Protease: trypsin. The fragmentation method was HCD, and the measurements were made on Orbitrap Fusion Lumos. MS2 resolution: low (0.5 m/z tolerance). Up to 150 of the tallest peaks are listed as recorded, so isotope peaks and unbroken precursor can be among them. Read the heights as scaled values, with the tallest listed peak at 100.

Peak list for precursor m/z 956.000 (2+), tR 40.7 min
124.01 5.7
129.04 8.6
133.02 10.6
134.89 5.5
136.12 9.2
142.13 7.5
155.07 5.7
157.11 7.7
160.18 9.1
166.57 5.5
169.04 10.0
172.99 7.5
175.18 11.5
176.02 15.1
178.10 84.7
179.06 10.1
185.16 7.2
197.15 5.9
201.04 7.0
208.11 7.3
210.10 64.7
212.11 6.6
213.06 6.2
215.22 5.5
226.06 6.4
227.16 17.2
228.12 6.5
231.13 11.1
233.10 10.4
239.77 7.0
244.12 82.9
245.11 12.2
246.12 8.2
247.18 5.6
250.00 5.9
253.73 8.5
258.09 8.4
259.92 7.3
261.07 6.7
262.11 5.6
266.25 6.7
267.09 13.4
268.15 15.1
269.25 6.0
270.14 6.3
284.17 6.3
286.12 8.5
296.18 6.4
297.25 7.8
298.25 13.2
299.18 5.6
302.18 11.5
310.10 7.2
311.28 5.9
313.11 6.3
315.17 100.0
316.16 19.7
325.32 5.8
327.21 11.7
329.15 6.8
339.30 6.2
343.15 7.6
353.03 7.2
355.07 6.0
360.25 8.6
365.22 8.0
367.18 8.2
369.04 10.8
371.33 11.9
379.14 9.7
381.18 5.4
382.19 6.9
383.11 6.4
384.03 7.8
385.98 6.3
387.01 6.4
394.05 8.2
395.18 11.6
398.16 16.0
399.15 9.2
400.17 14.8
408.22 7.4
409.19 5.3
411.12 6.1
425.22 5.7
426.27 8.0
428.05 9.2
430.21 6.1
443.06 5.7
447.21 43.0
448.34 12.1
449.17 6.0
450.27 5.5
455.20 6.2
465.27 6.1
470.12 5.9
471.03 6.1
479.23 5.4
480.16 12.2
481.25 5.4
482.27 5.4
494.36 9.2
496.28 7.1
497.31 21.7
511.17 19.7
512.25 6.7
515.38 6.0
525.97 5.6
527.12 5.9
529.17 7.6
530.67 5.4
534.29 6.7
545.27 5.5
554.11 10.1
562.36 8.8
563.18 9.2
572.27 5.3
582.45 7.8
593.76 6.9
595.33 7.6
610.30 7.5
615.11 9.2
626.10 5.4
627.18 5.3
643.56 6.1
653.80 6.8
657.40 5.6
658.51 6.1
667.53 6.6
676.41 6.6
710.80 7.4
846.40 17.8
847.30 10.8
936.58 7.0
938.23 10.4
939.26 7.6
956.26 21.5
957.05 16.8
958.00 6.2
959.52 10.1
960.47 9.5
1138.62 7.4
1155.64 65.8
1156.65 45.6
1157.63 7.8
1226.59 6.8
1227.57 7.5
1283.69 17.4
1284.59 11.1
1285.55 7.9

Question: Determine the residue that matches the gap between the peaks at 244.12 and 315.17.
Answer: Subtraction gives 71.05, which matches the residue mass of alanine (A) (71.04).

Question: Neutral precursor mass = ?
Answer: 1909.985 Da [(m/z − 1.00728) × 2].

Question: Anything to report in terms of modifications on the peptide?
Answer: No, nothing to report.

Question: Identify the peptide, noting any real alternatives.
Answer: DQAITVGAPVIGLNDSGGAR
How sure: 99%
Could also be: none

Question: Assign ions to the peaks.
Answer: {"157.11": "y1-H2O", "175.18": "y1", "226.06": "b2-H2O", "227.16": "b2-NH3", "244.12": "b2", "286.12": "y3-NH3", "315.17": "b3", "343.15": "y4-NH3", "360.25": "y4", "400.17": "a4", "411.12": "b4-NH3", "430.21": "y5-NH3", "447.21": "y5", "448.34": "y5 isotope", "511.17": "b5-H2O", "545.27": "y6-NH3", "562.36": "y6", "610.30": "b6-H2O", "657.40": "a7", "676.41": "y7", "846.40": "y9", "847.30": "y9 isotope", "959.52": "y10", "1138.62": "y12-NH3", "1155.64": "y12", "1156.65": "y12 isotope", "1226.59": "y13", "1283.69": "y14", "1284.59": "y14 isotope"}

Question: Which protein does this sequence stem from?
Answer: Propionyl-CoA carboxylase beta chain, mitochondrial (Pccb, P07633), residues 148 to 167.